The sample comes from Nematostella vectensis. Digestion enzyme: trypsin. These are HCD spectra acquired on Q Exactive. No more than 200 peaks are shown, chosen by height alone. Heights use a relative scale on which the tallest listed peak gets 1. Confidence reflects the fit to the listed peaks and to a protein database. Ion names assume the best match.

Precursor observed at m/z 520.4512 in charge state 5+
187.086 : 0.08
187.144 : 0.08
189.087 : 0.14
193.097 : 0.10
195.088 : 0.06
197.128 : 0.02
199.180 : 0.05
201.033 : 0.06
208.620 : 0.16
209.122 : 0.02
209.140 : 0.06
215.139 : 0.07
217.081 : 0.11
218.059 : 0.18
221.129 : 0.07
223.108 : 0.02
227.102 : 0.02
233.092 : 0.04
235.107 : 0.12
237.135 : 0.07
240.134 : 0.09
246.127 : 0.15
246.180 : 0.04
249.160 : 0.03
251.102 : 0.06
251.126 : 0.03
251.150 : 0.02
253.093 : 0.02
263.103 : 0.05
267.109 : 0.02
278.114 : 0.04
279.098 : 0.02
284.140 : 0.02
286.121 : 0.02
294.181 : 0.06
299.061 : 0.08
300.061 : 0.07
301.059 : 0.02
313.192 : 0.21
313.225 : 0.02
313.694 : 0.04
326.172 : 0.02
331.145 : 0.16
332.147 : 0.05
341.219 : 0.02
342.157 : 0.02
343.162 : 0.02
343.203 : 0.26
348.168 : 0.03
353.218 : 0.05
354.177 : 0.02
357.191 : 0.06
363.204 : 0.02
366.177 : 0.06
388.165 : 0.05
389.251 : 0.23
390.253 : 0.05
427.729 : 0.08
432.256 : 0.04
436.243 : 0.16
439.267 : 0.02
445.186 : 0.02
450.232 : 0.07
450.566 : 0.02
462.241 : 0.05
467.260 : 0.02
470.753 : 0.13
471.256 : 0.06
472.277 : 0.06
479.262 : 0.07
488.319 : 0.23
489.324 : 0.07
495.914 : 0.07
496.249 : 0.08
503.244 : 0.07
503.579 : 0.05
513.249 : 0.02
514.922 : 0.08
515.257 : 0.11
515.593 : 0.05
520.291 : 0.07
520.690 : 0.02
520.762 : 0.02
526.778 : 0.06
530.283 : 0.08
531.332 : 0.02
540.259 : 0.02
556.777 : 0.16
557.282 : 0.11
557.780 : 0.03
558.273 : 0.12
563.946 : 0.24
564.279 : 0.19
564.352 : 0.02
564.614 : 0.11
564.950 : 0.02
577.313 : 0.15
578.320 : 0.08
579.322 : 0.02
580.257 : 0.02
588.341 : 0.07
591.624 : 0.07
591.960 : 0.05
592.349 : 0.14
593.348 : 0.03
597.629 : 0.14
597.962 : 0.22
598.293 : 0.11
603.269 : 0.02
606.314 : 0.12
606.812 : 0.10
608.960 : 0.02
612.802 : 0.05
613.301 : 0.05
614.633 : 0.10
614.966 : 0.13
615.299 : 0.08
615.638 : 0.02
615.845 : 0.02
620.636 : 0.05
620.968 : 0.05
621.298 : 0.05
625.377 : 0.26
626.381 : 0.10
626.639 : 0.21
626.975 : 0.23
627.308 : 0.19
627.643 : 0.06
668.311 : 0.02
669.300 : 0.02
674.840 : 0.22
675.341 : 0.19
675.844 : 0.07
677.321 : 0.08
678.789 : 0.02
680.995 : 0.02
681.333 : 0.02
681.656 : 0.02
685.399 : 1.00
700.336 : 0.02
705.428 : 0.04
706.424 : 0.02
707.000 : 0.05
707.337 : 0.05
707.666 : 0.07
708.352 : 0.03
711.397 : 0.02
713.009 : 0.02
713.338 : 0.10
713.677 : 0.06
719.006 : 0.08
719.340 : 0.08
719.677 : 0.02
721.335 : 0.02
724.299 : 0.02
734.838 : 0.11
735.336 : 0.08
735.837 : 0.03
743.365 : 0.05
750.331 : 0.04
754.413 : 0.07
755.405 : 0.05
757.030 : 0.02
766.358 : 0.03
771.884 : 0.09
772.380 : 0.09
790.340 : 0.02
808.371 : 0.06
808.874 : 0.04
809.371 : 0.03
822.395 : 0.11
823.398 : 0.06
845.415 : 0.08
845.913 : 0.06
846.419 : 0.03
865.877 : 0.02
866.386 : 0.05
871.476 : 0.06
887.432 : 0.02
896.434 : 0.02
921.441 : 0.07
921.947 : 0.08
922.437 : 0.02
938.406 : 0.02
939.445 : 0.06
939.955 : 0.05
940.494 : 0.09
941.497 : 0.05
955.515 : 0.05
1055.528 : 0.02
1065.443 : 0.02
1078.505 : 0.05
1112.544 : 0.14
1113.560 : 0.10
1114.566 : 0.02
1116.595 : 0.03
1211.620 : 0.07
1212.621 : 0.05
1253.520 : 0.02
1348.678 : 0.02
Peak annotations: int GGY 278.114, y5++ 313.192, y5++ 13C 313.694, b3 331.145, int GHH 332.147, int FGH 342.157, int EHV-H2O 348.168, int EHV 366.177, int GC(+57.02)IG 388.165, y3 389.251, y3 13C 390.253, y11+++ 450.232, y11+++ 13C 450.566, y7-NH3++ 462.241, y7++ 470.753, y7++ 13C 471.256, y4 488.319, y4 13C 489.324, y12+++ 495.914, y12+++ 13C 496.249, y13+++ 514.922, y13+++ 13C 515.257, y13+++ 13C2 515.593, b6-H2O 540.259, y9++ 556.777, y9++ 13C 557.282, y9++ 13C2 557.780, b6 558.273, y14+++ 563.946, y14+++ 13C 564.279, y14+++ 13C2 564.614, y14+++ 13C3 564.950, y15+++ 597.629, y15+++ 13C 597.962, y15+++ 13C2 598.293, y10++ 606.314, y10++ 13C 606.812, y5 625.377, y5 13C 626.381, y16+++ 626.639, y16+++ 13C 626.975, y16+++ 13C2 627.308, y16+++ 13C3 627.643, y11++ 674.840, y11++ 13C 675.341, y11++ 13C2 675.844, y17+++ 680.995, y17+++ 13C 681.333, y19+++ 719.006, y19+++ 13C 719.340, y19+++ 13C2 719.677, b7 721.335, b14-H2O++ 734.838, b14-H2O++ 13C 735.336, b14-H2O++ 13C2 735.837, y12++ 743.365, y6 754.413, y13++ 771.884, y13++ 13C 772.380, b8-H2O 790.340, b8 808.371, b8 13C 809.371, y14++ 845.415, y14++ 13C 845.913, y14++ 13C2 846.419, y15-NH3++ 887.432, y16++ 939.445, y7 940.494, y7 13C 941.497, y8 1055.528, y9 1112.544, y10 1211.620, y10 13C 1212.621, y11 1348.678
Peptide candidates: {"IGC(+57.02)IGGYSTFGHHVGDWEHVTIR": "99%"}
Molecular formula: C116H168N34O33S
Calculated monoisotopic mass: 2597.2234 Da
Bonds covered: 17 of 22
Protein match: Uncharacterized protein (NEMVEDRAFT_v1g56592, A7RN60)
Protein positions: 27-49
Species: Nematostella vectensis
Measured neutral mass: 2597.220 Da
Termini: one end was not made by the enzyme
Order not shown by the fragments: I1-C3, T21-R23